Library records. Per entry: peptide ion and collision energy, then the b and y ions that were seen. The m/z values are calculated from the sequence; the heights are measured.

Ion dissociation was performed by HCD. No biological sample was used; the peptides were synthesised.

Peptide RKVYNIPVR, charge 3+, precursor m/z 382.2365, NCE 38
175.119;599 = y1
186.124;110 = y3²⁺
274.187;140 = y2
285.203;60 = b2
371.240;999 = y3
384.272;50 = b3
436.261;50 = b7²⁺
484.324;100 = y4
547.335;110 = b4
598.367;80 = y5
661.378;350 = b5
761.430;30 = y6

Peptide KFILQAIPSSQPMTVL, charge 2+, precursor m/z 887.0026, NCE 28
231.170;50 = y2
332.218;50 = y3
389.255;40 = b3
502.339;60 = b4
543.321;10 = b10²⁺
560.311;420 = y5
607.351;40 = b11²⁺
630.397;70 = b5
655.877;70 = b12²⁺
688.370;20 = y6
701.434;210 = b6
721.397;20 = b13²⁺
771.921;80 = b14²⁺
814.519;999 = b7
821.455;30 = b15²⁺
911.571;20 = b8
959.487;370 = y9
998.603;30 = b9
1072.571;40 = y10
1085.635;50 = b10
1213.694;509 = b11
1441.787;30 = b13

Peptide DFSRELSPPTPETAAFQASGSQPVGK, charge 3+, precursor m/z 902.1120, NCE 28
147.113;50 = y1
204.134;410 = y2
303.203;30 = y3
400.255;789 = y4
418.201;20 = b7²⁺
466.727;30 = b8²⁺
506.236;50 = b4
515.254;30 = b9²⁺
528.314;30 = y5
565.777;50 = b10²⁺
614.304;20 = b11²⁺
615.346;80 = y6
635.278;40 = b5
672.367;260 = y7
678.825;40 = b12²⁺
729.349;60 = b13²⁺
748.362;180 = b6
759.400;390 = y8
764.868;110 = b14²⁺
787.894;120 = y16²⁺
800.386;160 = b15²⁺
830.437;529 = y9
835.394;999 = b7
838.418;20 = y17²⁺
873.920;80 = b16²⁺
932.447;20 = b8
935.471;230 = y19²⁺
937.950;30 = b17²⁺
958.495;250 = y10
973.468;90 = b18²⁺
1016.984;20 = b19²⁺
1029.500;20 = b9
1045.495;10 = b20²⁺
1089.011;20 = b21²⁺
1105.564;300 = y11
1130.548;589 = b10
1176.601;180 = y12
1227.600;20 = b11
1247.638;60 = y13
1348.686;40 = y14
1356.643;70 = b12
1457.691;30 = b13
1477.728;20 = y15
1528.728;50 = b14
1574.781;70 = y16
1599.765;70 = b15
1746.833;30 = b16

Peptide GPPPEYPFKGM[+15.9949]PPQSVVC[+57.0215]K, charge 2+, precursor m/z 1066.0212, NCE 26
155.081;156 = b2
252.134;91 = b3
307.143;246 = y2
406.212;260 = y3
478.230;143 = b5
505.280;52 = y4
592.312;39 = y5
641.293;363 = b6
827.410;39 = y14²⁺
863.419;130 = b16²⁺
912.953;143 = b17²⁺
914.476;506 = y8
988.984;999 = y17²⁺
992.968;143 = b18²⁺
1013.509;246 = b9
1037.510;117 = y18²⁺
1118.533;156 = y10
1217.566;272 = b11
1490.749;221 = y13
1653.813;39 = y14

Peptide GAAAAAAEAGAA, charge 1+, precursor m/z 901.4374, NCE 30
129.066;40 = b2
200.103;649 = b3
271.140;679 = b4
342.177;999 = b5
413.214;819 = b6
484.251;350 = b7
489.230;170 = y6
560.267;90 = y7
613.294;80 = b8
684.331;70 = b9
812.390;80 = b11

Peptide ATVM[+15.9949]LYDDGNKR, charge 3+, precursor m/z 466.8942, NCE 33
173.092;509 = b2
175.119;380 = y1
209.132;80 = y3²⁺
237.643;529 = y4²⁺
272.160;30 = b3
295.156;450 = y5²⁺
303.214;120 = y2
352.670;170 = y6²⁺
417.257;70 = y3
419.196;80 = b4
434.201;699 = y7²⁺
474.278;659 = y4
490.743;679 = y8²⁺
564.261;999 = y9²⁺
589.305;609 = y5
613.795;200 = y10²⁺
664.319;40 = y11²⁺
704.332;949 = y6
867.396;959 = y7
980.480;519 = y8
1127.515;40 = y9

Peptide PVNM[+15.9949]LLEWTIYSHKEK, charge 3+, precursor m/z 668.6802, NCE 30
147.113;300 = y1
197.128;320 = b2
276.155;50 = y2
311.171;190 = b3
396.206;170 = y6²⁺
404.250;140 = y3
452.748;80 = y7²⁺
458.207;150 = b4
503.272;90 = y8²⁺
541.309;180 = y4
571.291;210 = b5
596.311;210 = y9²⁺
628.341;430 = y5
684.375;310 = b6
717.375;150 = y11²⁺
773.917;150 = y12²⁺
791.405;979 = y6
813.417;529 = b7
847.435;210 = y13²⁺
864.943;60 = b14²⁺
904.456;999 = y14²⁺
929.464;150 = b15²⁺
953.990;70 = y15²⁺
999.497;70 = b8
1005.536;420 = y8
1191.616;240 = y9
1320.658;70 = y10

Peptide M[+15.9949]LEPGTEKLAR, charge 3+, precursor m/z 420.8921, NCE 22
175.119;10 = y1
244.171;20 = y4²⁺
246.156;20 = y2
261.127;120 = b2
359.240;50 = y3
387.727;30 = y7²⁺
390.169;90 = b3
436.253;999 = y8²⁺
487.335;40 = y4
500.775;440 = y9²⁺
557.317;170 = y10²⁺
616.378;10 = y5
871.500;20 = y8

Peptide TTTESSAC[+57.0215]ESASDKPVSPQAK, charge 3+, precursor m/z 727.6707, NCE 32
147.113;150 = y1
203.103;999 = b2
218.150;240 = y2
443.261;599 = y4
530.293;340 = y5
607.822;180 = y12²⁺
672.344;80 = y13²⁺
726.414;969 = y7
752.359;450 = y14²⁺
787.878;370 = y15²⁺
831.394;500 = y16²⁺
854.509;240 = y8
874.910;929 = y17²⁺
939.431;330 = y18²⁺
969.536;170 = y9
989.955;669 = y19²⁺
1056.568;260 = y10
1127.605;200 = y11
1214.638;320 = y12
1343.680;170 = y13

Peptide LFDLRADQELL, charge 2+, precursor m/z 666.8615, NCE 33
132.102;100 = y1
245.186;190 = y2
261.160;120 = b2
376.187;60 = b3
480.251;50 = b8²⁺
544.772;90 = b9²⁺
601.314;10 = b10²⁺
645.372;50 = b5
716.409;20 = b6
831.436;180 = b7
844.452;30 = y7
957.536;60 = y8
959.495;200 = b8
1072.563;170 = y9
1088.537;999 = b9
1201.621;100 = b10
1219.632;40 = y10